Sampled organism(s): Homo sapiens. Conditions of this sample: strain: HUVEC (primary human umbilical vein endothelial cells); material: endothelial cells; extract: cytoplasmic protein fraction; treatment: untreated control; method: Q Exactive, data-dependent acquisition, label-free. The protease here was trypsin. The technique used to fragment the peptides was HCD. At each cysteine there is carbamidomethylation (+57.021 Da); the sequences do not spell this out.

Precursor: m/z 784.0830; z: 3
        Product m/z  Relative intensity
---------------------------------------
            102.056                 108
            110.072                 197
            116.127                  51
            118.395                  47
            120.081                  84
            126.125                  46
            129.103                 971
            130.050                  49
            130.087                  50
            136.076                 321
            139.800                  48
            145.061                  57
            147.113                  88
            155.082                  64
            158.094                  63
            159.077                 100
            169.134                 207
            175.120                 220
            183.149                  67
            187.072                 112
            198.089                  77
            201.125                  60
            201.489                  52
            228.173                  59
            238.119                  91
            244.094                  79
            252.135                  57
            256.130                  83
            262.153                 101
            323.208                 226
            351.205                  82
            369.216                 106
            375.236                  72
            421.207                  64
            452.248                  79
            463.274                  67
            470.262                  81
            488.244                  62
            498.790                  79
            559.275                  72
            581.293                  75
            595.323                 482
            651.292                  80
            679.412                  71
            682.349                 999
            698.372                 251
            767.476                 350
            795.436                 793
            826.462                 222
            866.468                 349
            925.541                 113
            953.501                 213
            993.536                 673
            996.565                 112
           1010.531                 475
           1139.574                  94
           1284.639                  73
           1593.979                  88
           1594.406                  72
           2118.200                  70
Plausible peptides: {"KVPSALTEVAASGEGSAISGYLSR": 0.99}
Formula: C101H168N28O36; Calculated monoisotopic mass: 2349.2176 Da; Matched intensity: 57%; Cleavages seen: 14 of 23; Protein's organism: Homo sapiens
Ions assigned: y1 at 175.120 | y2 at 262.153 | y3 at 375.236 | y5 at 595.323 | y6 at 682.349 | y7 at 795.436 | y8 at 866.468 | y9 at 953.501 | y10 at 1010.531 | y11 at 1139.574 | b2 at 228.173 | b8 at 826.462 | b9 at 925.541 | b9²⁺ at 463.274 | b10 at 996.565 | b10²⁺ at 498.790 | y1-NH3 at 158.094 | b7-H2O at 679.412 | internal SG at 145.061 | internal SA at 159.077 | internal GE at 187.072 | internal IS at 201.125 | internal PSA-H2O at 238.119 | internal GEG at 244.094 | internal PSA at 256.130 | internal PSAL at 369.216 | internal ISGY at 421.207 | internal PSALT at 470.262 | imm. E at 102.056 | imm. Y at 136.076